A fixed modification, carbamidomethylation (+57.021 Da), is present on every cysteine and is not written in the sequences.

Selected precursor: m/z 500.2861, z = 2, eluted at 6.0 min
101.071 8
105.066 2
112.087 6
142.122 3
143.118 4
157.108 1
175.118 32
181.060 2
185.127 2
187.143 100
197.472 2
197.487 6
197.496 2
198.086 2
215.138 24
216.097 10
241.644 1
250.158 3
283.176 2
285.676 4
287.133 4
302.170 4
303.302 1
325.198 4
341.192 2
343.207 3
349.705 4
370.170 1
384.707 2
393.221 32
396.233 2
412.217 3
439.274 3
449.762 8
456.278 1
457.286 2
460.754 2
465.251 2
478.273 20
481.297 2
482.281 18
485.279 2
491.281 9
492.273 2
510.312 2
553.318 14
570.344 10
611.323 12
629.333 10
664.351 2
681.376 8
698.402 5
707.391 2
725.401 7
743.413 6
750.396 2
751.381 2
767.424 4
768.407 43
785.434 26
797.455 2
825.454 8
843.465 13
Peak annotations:
175.12,y1 +R
250.16,y4^2+ +PAR
570.34,y5 +A
285.68,y5^2+
698.40,y6 +Q
349.71,y6^2+
785.43,y7 +S
393.22,y7^2+
449.76,y8^2+ +I
215.14,b2 +TI
302.17,b3 +S
825.45,b8
157.11,y1-H2O
481.30,y4-H2O
482.28,y4-NH3
241.64,y4-NH3^2+
553.32,y5-NH3
681.38,y6-NH3
341.19,y6-NH3^2+
767.42,y7-H2O
768.41,y7-NH3
384.71,y7-NH3^2+
412.22,b4-H2O
187.14,a2
797.46,a8
491.28,precursor-H2O^2+
198.09,internal SQ-H2O
216.10,internal SQ
287.13,internal SQA
325.20,internal PAR
396.23,internal APAR
101.07,immonium Q
112.09,immonium R-NH3
Suggested sequence: TISQAPARR (99%)
Modified residues: none | Chemical formula: C41H74N16O13 | Precursor error: -4.5 ppm | Bonds covered: 6 of 8 | From protein: Zinc phosphodiesterase ELAC protein 2 (ELAC2, Q9BQ52) | Order not fixed by the main ion series: P6-R8

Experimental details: Sample from Homo sapiens. Digestion: trypsin. For these spectra the fragmentation method was HCD.